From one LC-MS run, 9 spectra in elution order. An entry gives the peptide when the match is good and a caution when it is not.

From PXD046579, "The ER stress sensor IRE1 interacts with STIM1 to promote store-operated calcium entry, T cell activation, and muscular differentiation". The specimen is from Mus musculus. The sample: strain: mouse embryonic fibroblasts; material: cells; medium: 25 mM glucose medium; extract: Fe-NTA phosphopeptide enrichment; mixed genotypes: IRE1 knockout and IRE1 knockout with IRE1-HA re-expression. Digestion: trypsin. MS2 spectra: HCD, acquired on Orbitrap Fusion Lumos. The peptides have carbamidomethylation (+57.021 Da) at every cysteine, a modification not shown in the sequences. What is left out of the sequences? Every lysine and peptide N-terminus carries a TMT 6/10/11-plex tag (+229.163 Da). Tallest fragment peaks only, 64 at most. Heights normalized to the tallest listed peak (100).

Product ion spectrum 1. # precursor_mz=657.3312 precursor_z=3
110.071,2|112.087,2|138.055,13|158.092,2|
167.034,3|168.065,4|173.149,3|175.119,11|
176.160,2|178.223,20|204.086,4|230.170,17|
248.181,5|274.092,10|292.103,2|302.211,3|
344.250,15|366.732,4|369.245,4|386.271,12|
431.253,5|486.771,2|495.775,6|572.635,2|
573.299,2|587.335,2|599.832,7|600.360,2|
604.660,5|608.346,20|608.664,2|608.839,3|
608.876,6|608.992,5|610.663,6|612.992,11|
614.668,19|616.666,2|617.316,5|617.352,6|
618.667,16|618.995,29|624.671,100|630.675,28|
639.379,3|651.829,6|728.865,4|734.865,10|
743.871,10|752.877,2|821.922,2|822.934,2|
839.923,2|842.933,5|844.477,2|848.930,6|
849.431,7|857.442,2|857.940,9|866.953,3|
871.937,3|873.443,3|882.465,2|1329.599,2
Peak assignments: 175.12 -> y1, 302.21 -> y3(2+), 366.73 -> y4(2+), 431.25 -> y5(2+), 495.78 -> y6(2+), 617.32 -> y9(2+), 386.27 -> b1, 158.09 -> y1-17, 844.48 -> y5-17, 486.77 -> y6-18(2+), 651.83 -> y10-98(2+), 743.87 -> y12-98(2+), 639.38 -> b4-98, 882.47 -> b7-98, 624.67 -> prec-98(3+), 112.09 -> imm. R-17, 230.17 -> cleaved tag
Peptide candidates:
- RPSS[+79.9663]GGEEEEKAR: probable, 90%
- RPS[+79.9663]SGGEEEEKAR: unlikely, 10%
Same sequence; the site is what is uncertain.
Share of listed intensity explained: 37%
Bond coverage: 7 of 12
Species: Mus musculus
Measured neutral mass: 1968.972 Da

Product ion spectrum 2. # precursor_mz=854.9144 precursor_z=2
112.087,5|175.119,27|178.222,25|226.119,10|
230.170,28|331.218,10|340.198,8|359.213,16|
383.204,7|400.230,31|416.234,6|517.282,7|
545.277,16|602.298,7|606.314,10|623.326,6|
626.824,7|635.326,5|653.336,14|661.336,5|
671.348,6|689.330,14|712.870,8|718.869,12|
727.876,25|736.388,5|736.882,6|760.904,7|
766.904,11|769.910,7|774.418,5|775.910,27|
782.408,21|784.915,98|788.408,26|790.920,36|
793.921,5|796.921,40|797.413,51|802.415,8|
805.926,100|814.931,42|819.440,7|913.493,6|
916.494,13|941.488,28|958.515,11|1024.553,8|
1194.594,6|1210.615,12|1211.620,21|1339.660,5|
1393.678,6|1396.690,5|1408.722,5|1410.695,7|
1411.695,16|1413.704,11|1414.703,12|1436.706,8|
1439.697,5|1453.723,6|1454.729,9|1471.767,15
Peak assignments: 175.12 -> y1, 400.23 -> y3, 359.21 -> b1, 416.23 -> b2, 545.28 -> b3, 602.30 -> b4, 689.33 -> b5, 802.42 -> b6, 958.52 -> b7, 383.20 -> y3-17, 653.34 -> y6-98, 626.82 -> y12-98(2+), 941.49 -> b7-17, 1211.62 -> b10-98, 606.31 -> b10-98(2+), 718.87 -> b12-98(2+), 331.22 -> a1, 517.28 -> a3, 661.34 -> a5, 774.42 -> a6, 805.93 -> prec-98(2+), 112.09 -> imm. R-17, 230.17 -> cleaved tag
Peptide candidates:
- EGEGSLRPSS[+79.9663]PQR: probable, 90%
- EGEGSLRPS[+79.9663]SPQR: unlikely, 5%
Same sequence; the site is what is uncertain.
Share of listed intensity explained: 38%
Bond coverage: 9 of 12
Species: Mus musculus
Measured neutral mass: 1707.814 Da

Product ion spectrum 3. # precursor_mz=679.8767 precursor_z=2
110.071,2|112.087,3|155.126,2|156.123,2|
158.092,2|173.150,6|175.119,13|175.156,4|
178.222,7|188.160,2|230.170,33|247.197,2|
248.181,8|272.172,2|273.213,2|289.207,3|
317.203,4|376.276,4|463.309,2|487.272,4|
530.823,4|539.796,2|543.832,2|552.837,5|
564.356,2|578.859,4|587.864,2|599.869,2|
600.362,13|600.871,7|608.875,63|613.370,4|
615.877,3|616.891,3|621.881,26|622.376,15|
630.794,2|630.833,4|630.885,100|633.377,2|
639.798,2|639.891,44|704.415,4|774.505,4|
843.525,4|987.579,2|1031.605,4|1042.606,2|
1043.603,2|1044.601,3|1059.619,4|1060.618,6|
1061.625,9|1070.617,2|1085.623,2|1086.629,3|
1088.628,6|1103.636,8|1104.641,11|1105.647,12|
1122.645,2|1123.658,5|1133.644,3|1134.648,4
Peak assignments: 175.12 -> y1, 774.51 -> y4, 317.20 -> b1, 158.09 -> y1-17, 843.53 -> y5-98, 487.27 -> b3-98, 600.36 -> b4-98, 543.83 -> b6-98(2+), 289.21 -> a1, 630.89 -> prec-98(2+), 112.09 -> imm. R-17, 230.17 -> cleaved tag
Peptide candidates:
- STS[+79.9663]LKER: probable, 85%
- ST[+79.9663]SLKER: unlikely, 15%
Same sequence; the site is what is uncertain.
Share of listed intensity explained: 36%
Bond coverage: 3 of 6
Species: Mus musculus
Measured neutral mass: 1357.739 Da

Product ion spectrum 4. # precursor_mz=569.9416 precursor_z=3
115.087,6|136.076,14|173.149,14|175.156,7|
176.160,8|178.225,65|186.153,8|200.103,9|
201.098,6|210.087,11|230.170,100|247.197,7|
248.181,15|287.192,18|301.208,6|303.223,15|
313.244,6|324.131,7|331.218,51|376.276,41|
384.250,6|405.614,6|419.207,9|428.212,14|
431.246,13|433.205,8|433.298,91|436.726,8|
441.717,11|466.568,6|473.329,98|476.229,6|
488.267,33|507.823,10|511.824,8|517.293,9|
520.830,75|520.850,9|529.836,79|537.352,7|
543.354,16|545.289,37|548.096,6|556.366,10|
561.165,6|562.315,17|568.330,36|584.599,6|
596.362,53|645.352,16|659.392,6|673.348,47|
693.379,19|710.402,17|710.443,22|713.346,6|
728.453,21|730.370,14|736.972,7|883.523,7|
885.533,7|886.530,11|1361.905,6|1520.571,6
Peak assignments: 376.28 -> y1, 433.30 -> y2, 596.36 -> y3, 710.40 -> y4, 287.19 -> b1, 431.25 -> b3, 488.27 -> b4, 545.29 -> b5, 673.35 -> b6, 730.37 -> b7, 693.38 -> y4-17, 713.35 -> b7-17, 517.29 -> a5, 645.35 -> a6, 136.08 -> imm. Y, 230.17 -> cleaved tag
Peptide candidates:
- GSGGGQGS[+79.9663]TNYGK: likely, 80%
- GSGGGQGST[+79.9663]NYGK: unlikely, 20%
Same sequence; the site is what is uncertain.
Species: Mus musculus
Measured neutral mass: 1706.803 Da

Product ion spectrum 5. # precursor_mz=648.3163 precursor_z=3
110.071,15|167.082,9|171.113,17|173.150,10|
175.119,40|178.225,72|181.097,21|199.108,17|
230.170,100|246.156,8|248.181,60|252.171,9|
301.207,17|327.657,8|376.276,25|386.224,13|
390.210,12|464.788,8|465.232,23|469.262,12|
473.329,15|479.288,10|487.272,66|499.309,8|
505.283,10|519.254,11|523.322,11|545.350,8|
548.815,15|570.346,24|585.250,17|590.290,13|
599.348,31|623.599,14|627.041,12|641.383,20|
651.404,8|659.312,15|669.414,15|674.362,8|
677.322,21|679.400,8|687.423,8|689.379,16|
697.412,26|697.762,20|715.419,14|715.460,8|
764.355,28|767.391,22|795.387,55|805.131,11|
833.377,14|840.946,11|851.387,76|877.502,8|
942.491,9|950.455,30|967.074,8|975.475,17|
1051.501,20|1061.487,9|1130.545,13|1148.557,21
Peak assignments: 175.12 -> y1, 390.21 -> y3, 519.25 -> y4, 590.29 -> y5, 677.32 -> y6, 764.36 -> y7, 851.39 -> y8, 950.46 -> y9, 1051.50 -> y10, 1148.56 -> y11, 585.25 -> b3, 795.39 -> b5, 659.31 -> y6-18, 833.38 -> y8-18, 1130.55 -> y11-18, 386.22 -> b2-98, 487.27 -> b3-98, 697.41 -> b5-98, 975.48 -> b7-18, 767.39 -> a5, 230.17 -> cleaved tag
Peptide candidates:
- SS[+79.9663]TPLPTVSSSAENTR: possible, 45%
- S[+79.9663]STPLPTVSSSAENTR: unlikely, 30%
- SST[+79.9663]PLPTVSSSAENTR: unlikely, 25%
Same sequence; the site is what is uncertain.
Species: Mus musculus
Measured neutral mass: 1941.927 Da

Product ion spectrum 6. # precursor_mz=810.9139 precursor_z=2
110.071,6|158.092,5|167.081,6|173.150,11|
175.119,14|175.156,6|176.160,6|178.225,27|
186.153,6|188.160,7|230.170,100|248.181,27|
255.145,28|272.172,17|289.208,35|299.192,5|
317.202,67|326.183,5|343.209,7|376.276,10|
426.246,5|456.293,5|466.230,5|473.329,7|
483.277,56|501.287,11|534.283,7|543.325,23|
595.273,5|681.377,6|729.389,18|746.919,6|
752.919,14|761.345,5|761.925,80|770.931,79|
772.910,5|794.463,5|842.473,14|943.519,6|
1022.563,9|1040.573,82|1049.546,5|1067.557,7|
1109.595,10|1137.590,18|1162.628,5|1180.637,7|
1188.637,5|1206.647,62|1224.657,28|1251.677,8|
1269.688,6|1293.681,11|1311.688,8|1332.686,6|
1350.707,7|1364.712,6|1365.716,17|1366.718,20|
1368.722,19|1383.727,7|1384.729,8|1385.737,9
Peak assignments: 175.12 -> y1, 272.17 -> y2, 343.21 -> y3, 456.29 -> y4, 543.33 -> y5, 729.39 -> y7, 842.47 -> y8, 943.52 -> y9, 1040.57 -> y10, 317.20 -> b1, 158.09 -> y1-17, 255.15 -> y2-17, 326.18 -> y3-17, 1022.56 -> y10-18, 1109.60 -> y11-98, 1206.65 -> y12-98, 483.28 -> b3-98, 681.38 -> b5-98, 761.35 -> b5-18, 794.46 -> b6-98, 1067.56 -> b9-98, 1180.64 -> b10-98, 1251.68 -> b11-98, 289.21 -> a1, 761.93 -> prec-98(2+), 230.17 -> cleaved tag
Peptide candidates:
- SPS[+79.9663]PTLGESLAPR: confident, 98%
Share of listed intensity explained: 60%
Bond coverage: 10 of 12
Species: Mus musculus
Measured neutral mass: 1619.813 Da

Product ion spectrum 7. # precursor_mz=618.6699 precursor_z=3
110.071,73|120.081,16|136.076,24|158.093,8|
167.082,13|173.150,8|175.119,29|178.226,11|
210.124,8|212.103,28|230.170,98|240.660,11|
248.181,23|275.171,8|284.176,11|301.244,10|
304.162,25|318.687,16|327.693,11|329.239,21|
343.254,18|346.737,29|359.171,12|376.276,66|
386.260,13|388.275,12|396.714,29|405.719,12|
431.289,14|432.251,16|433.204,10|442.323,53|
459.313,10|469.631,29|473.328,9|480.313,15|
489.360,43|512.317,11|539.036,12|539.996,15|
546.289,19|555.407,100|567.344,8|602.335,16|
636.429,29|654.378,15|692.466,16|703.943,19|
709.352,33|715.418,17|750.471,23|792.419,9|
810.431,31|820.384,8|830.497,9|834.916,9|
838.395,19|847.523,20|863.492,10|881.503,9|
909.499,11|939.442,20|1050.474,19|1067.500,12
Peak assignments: 376.28 -> y1, 489.36 -> y2, 636.43 -> y3, 750.47 -> y4, 847.52 -> y5, 343.25 -> b1, 480.31 -> b2, 240.66 -> b2(2+), 567.34 -> b3, 284.18 -> b3(2+), 654.38 -> b4, 327.69 -> b4(2+), 830.50 -> y5-17, 275.17 -> b3-18(2+), 318.69 -> b4-18(2+), 810.43 -> b6-98, 405.72 -> b6-98(2+), 909.50 -> b7-98, 359.17 -> int(PNF), 110.07 -> imm. H, 120.08 -> imm. F, 230.17 -> cleaved tag
Peptide candidates:
- LHSSSS[+79.9663]VPNFLK: possible, 50%
- LHSSS[+79.9663]SVPNFLK: possible, 45%
- LHSS[+79.9663]SSVPNFLK: unlikely, 5%
Same sequence; the site is what is uncertain.
Species: Mus musculus
Measured neutral mass: 1852.988 Da

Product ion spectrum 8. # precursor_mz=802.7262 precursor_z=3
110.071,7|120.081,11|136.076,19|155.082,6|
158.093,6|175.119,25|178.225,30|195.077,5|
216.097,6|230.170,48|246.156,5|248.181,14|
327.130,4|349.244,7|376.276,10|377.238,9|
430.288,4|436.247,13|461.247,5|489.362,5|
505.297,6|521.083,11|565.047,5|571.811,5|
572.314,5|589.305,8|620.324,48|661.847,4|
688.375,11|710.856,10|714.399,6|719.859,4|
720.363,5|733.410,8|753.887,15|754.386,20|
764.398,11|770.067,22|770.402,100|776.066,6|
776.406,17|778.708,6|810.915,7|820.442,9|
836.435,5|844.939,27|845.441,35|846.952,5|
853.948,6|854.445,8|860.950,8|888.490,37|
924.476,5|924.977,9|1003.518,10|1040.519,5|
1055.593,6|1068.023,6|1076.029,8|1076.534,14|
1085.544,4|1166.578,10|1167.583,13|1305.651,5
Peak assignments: 175.12 -> y1, 246.16 -> y2, 461.25 -> y4, 589.31 -> y5, 688.38 -> y6, 888.49 -> y8, 1003.52 -> y9, 1166.58 -> y10, 661.85 -> y11(2+), 753.89 -> y13(2+), 377.24 -> b1, 505.30 -> b2, 620.32 -> b3, 733.41 -> b4, 158.09 -> y1-17, 1305.65 -> y11-17, 844.94 -> y15-98(2+), 571.81 -> b8-98(2+), 710.86 -> b10-98(2+), 810.92 -> b12-98(2+), 924.48 -> b14-98(2+), 349.24 -> a1, 770.07 -> prec-98(3+), 216.10 -> int(QS), 120.08 -> imm. F, 136.08 -> imm. Y, 230.17 -> cleaved tag, 572.31 -> b8-98(2+) 13C, 754.39 -> y13(2+) 13C, 845.44 -> y15-98(2+) 13C, 924.98 -> b14-98(2+) 13C, 1167.58 -> y10 13C
Peptide candidates:
- FQDLS[+79.9663]PSRYDSLVQSQAR: probable, 90%
- FQDLSPS[+79.9663]RYDSLVQSQAR: unlikely, 10%
Same sequence; the site is what is uncertain.
Share of listed intensity explained: 57%
Bond coverage: 14 of 17
Species: Mus musculus
Measured neutral mass: 2405.157 Da

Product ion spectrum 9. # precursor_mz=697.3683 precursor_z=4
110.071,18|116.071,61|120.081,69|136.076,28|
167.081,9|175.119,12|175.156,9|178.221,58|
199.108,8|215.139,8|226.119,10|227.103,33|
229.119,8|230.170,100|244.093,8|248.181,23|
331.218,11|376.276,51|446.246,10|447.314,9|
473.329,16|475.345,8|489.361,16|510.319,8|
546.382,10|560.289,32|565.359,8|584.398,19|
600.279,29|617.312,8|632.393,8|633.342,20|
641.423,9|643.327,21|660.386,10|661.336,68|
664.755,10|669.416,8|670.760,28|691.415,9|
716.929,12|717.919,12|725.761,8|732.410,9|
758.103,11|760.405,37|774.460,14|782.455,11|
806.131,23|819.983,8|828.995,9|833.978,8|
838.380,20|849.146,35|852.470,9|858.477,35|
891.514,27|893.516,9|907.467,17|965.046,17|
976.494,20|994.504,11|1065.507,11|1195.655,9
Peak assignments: 116.07 -> y1, 446.25 -> b2, 560.29 -> b3, 661.34 -> b4, 760.41 -> b5, 907.47 -> b6, 994.50 -> b7, 891.51 -> b12(2+), 227.10 -> y2-18, 717.92 -> y12-98(2+), 774.46 -> y13-98(2+), 965.05 -> y16-98(2+), 643.33 -> b4-18, 976.49 -> b7-18, 331.22 -> a1, 633.34 -> a4, 732.41 -> a5, 120.08 -> imm. F, 230.17 -> cleaved tag
Peptide candidates:
- ESNTVFSFLGLKPRPAS[+79.9663]TAEP: likely, 65%
- ESNTVFSFLGLKPRPAST[+79.9663]AEP: unlikely, 35%
Same sequence; the site is what is uncertain.
Species: Mus musculus
Measured neutral mass: 2785.444 Da